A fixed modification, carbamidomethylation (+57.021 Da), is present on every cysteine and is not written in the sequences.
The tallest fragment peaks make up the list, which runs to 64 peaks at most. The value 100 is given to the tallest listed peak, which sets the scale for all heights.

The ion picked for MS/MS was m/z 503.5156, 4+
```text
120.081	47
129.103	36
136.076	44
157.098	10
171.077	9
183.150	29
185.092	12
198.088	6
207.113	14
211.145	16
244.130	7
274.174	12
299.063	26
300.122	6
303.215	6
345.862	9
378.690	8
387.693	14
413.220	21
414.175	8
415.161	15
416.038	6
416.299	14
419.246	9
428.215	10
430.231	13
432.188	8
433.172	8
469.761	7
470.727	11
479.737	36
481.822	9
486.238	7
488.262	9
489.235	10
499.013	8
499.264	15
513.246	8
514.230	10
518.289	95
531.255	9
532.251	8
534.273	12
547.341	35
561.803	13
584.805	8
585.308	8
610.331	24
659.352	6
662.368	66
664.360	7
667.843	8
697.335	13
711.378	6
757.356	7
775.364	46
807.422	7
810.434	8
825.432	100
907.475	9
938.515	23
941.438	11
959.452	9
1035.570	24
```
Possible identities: {"QSFSVKDPSPLYDMLRK": 0.99}
Modified residues: none | Formula: C90H143N23O27S | Theoretical neutral mass: 2010.0244 Da | Precursor mass error: +4.4 ppm | Bond coverage: 11 of 16 | From protein: Protein Mdm4 (MDM4, O15151) | Taxon: Homo sapiens | Observed mass: 2010.033 Da
Ions assigned: 120.081 is imm(F); 129.103 is y1-H2O; 136.076 is imm(Y); 157.098 is int. PS-CO; 183.150 is int. PL-CO; 185.092 is int. PS; 198.088 is b2-H2O; 211.145 is int. PL; 244.130 is int. KD; 274.174 is y4 2+; 300.122 is int. DPS; 303.215 is y2; 345.862 is y8 3+; 387.693 is b7-H2O 2+; 413.220 is y6 2+; 416.299 is y3; 428.215 is int. KDPS; 430.231 is int. SVKD; 432.188 is b4-H2O; 433.172 is b4-NH3; 469.761 is y7 2+; 479.737 is b9-H2O 2+; 488.262 is y12 3+; 489.235 is int. PLYD; 499.013 is precursor-H2O 4+; 499.264 is precursor-H2O 4+ isotope; 518.289 is y8 2+; 531.255 is b5-H2O; 547.341 is y4; 561.803 is y9 2+; 584.805 is b11-H2O 2+; 585.308 is b11-H2O 2+ isotope; 610.331 is y10 2+; 659.352 is b6-H2O; 662.368 is y5; 667.843 is y11 2+; 775.364 is b7-NH3; 807.422 is y6-H2O; 825.432 is y6; 938.515 is y7; 959.452 is b9-NH3; 1035.570 is y8

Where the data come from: Source organism: Homo sapiens. enzyme=trypsin. The fragmentation method was HCD.